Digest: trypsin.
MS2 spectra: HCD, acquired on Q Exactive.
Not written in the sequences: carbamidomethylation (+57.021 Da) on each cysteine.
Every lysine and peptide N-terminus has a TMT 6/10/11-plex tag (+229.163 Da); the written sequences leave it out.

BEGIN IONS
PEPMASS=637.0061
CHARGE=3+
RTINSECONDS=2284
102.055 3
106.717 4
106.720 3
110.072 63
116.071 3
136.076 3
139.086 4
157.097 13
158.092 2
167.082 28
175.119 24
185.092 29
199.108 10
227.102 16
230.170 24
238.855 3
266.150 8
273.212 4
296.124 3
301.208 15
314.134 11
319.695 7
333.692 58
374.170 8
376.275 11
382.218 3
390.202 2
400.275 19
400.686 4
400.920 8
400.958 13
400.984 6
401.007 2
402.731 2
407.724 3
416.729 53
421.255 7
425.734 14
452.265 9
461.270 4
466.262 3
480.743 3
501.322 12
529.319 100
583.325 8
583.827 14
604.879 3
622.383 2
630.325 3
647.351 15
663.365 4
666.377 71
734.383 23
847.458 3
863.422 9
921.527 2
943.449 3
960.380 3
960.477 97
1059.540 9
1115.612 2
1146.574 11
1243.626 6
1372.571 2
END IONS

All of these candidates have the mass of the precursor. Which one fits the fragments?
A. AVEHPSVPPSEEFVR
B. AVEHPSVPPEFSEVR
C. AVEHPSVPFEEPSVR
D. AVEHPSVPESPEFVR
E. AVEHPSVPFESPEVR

Answer D: AVEHPSVPESPEFVR. Matched b and y ions stand at 15 for A, 14 for B, 14 for C, 17 for D and 14 for E.

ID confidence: confident, 99%
Marked peaks:
  102.055 immonium E
  110.072 immonium H
  157.097 internal-PS-CO
  158.092 y1-NH3
  167.082 internal-PS-H2O
  175.119 y1
  185.092 internal-PS
  199.108 internal-PE-CO
  227.102 internal-PE
  230.170 intact tag
  273.212 a1
  296.124 internal-PES-H2O
  301.208 b1
  314.134 internal-PES
  333.692 b4++
  374.170 internal-PEF
  382.218 b5++
  400.275 b2
  416.729 b6-H2O++
  421.255 y3
  425.734 b6++
  466.262 b7-H2O++
  480.743 y8++
  501.322 a3
  529.319 b3
  630.325 y5-NH3
  647.351 y5
  666.377 b4
  734.383 y6
  863.422 y7
  943.449 y8-NH3
  960.477 y8
  1059.540 y9
  1146.574 y10
  1243.626 y11